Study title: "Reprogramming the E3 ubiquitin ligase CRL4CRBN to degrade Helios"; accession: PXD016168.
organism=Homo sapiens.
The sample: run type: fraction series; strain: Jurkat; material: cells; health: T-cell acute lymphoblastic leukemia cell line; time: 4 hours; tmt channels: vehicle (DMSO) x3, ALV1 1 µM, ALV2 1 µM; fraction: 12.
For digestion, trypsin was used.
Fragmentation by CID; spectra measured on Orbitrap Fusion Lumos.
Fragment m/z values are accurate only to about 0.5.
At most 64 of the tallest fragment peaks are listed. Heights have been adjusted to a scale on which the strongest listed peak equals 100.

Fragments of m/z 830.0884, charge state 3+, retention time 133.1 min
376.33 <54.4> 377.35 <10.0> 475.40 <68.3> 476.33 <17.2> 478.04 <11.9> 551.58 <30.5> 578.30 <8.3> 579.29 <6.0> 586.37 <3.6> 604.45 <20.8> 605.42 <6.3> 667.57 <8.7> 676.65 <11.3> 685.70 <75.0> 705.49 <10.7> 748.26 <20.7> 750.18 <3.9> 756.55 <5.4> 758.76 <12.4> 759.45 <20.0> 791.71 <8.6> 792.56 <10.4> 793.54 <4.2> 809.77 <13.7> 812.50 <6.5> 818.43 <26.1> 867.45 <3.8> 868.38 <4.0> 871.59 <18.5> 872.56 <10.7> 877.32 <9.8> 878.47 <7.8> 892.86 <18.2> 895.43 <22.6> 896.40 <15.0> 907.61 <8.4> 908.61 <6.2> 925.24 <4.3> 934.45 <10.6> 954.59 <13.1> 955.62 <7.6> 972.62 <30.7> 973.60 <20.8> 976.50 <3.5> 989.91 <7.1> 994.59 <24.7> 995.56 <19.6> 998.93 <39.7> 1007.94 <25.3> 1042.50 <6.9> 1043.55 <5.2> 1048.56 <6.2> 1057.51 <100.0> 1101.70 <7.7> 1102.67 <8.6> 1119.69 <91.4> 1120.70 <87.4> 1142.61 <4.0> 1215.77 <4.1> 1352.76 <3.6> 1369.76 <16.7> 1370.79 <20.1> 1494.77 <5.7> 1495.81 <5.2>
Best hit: (+229.16)-QVEDGLTFPDYSDSTEVK(+229.16), probability 0.99
Calculated monoisotopic mass: 2487.2423 Da
Precursor error: +0.4 ppm
Share of listed intensity explained: 55%
Cleavages seen: 11 of 17
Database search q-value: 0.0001
Source protein: Lysine-specific demethylase 4A (KDM4A, O75164)
Residues: 446-463
Precursor neutral mass: 2487.243 Da
Fragment matches: y1 at 376.33; y2 at 475.40; y3 at 604.45; y4 at 705.49; y5 at 792.56; y6 at 907.61; y7 at 994.59; y10 at 1369.76; y10^2 at 685.70; y11^2 at 758.76; y12^2 at 809.77; b3 at 586.37; b6 at 871.59; b7 at 972.62; b8 at 1119.69; b11 at 1494.77; b11^2 at 748.26; b12^2 at 791.71; b14^2 at 892.86; y7-18 at 976.50; y10-17 at 1352.76; b7-18 at 954.59; b8-18 at 1101.70; b8-17 at 1102.67; y1 13C at 377.35; y2 13C at 476.33; y3 13C at 605.42; y5 13C at 793.54; b6 13C at 872.56; y6 13C at 908.61; b7 13C at 973.60; y7 13C at 995.56; b11 13C at 1495.81